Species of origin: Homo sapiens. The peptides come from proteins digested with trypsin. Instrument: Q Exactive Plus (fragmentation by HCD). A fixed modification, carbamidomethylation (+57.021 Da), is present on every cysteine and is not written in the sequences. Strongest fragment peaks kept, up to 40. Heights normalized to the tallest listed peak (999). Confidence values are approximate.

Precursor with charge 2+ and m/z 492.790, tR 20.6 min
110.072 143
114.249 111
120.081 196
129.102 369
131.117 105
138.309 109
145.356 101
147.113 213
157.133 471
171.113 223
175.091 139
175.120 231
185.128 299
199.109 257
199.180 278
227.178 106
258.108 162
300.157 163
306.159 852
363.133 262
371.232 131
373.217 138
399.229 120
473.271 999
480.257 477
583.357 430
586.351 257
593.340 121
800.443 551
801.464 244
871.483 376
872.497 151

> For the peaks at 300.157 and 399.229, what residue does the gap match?
A residue mass of 99.068, that of valine (V), matches the observed gap of 99.072.

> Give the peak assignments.
147.113: y1
473.271: y4
586.351: y5
800.443: y7
871.483: y8
185.128: b2
300.157: b3
399.229: b4
129.102: y1-H2O
157.133: a2

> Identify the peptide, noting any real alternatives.
#1 IADVIPQTK [99%]